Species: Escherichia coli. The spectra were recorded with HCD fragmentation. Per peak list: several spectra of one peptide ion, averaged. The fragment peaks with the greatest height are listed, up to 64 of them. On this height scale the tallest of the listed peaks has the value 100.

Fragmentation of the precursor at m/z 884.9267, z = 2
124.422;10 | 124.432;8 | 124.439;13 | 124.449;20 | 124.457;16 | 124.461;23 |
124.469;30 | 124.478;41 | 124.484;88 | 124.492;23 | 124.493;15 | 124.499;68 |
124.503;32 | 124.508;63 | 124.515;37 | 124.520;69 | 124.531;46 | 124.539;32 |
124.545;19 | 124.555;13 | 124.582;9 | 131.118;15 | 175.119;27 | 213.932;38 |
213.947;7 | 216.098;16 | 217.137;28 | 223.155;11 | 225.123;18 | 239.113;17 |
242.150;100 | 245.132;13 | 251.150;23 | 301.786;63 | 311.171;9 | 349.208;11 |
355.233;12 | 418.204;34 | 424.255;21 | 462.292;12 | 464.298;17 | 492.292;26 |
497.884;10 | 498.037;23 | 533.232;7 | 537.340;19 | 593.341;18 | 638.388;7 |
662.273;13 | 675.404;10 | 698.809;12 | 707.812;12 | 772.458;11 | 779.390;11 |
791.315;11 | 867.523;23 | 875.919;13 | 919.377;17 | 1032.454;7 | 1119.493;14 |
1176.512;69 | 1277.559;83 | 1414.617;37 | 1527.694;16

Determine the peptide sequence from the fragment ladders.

Precursor: m/z 884.9267; charge: 2+; neutral mass: 1767.839 Da.

From the C-terminus, the y series, with water plus one proton (19.018) as its origin:
y1 175.119: +156.101 = R
y3 418.204: +243.085 = maybe D + Q, or E + N, or G + W; order not shown
y4 533.232: +115.028 = D
y5 662.273: +129.041 = E
y6 791.315: +129.042 = E
y7 919.377: +128.062 = Q
y8 1032.454: +113.077 = L/I
y9 1119.493: +87.039 = S
y10 1176.512: +57.019 = G
y11 1277.559: +101.047 = T
y12 1414.617: +137.058 = H
y13 1527.694: +113.077 = L/I
Mass difference, last y ion to MH+: 241.15 = maybe L/I + Q; order not shown

Starting from a proton (1.007), the b series reads from the N-terminus:
b2 242.150: +241.143 = maybe L/I + Q; order not shown
b3 355.233: +113.083 = L/I
b4 492.292: +137.059 = H
b5 593.341: +101.049 = T

Result: <241.143>LHTGSLQEED<243.085>R, incomplete where a mass is shown. Leu and Ile weigh the same, so both are written L.

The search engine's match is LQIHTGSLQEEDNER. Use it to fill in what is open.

Gap 241.143 -> LQ (241.143)
Gap 243.085 -> NE (243.086)
Its calculated mass is 1767.839 Da, and the precursor gives 1767.839.

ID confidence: 0.99
Marked peaks: 175.119 -> y1 | 225.123 -> b2-17 | 242.150 -> b2 | 355.233 -> b3 | 418.204 -> y3 | 464.298 -> a4 | 492.292 -> b4 | 533.232 -> y4 | 593.341 -> b5 | 662.273 -> y5 | 698.809 -> y12-18^2+ | 707.812 -> y12^2+ | 791.315 -> y6 | 875.919 -> parent-18^2+ | 919.377 -> y7 | 1032.454 -> y8 | 1119.493 -> y9 | 1176.512 -> y10 | 1277.559 -> y11 | 1414.617 -> y12 | 1527.694 -> y13